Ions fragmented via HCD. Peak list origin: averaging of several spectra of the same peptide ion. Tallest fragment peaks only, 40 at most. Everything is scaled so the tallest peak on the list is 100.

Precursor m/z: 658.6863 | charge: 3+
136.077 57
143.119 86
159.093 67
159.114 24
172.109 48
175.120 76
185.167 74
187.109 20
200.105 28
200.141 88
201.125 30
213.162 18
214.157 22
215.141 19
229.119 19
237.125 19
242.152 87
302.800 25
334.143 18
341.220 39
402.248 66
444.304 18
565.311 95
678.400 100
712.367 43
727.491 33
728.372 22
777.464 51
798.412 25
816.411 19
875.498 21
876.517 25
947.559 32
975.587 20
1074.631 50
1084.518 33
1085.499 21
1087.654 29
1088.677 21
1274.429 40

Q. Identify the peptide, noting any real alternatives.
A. [Carbamidomethyl]-LAVQNEWEGLVIYGAVR (prob. 99%)

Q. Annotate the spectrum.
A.
y(6) 678.400
y(5) 565.311
b(2) 242.152
a(1) 143.119
y(1) 175.120
internal LV-CO 185.167
immonium W 159.093
y(4) 402.248
immonium Y 136.077
y(7) 777.464
b(6) 712.367
b(3) 341.220
b(9) 1084.518
y(9) 947.559
a(2) 214.157
internal LV 213.162

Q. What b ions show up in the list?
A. b2, b3, b6 and b9.

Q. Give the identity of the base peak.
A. The ion y(6) accounts for m/z 678.400: the last 6 residues (IYGAVR), charge 1+.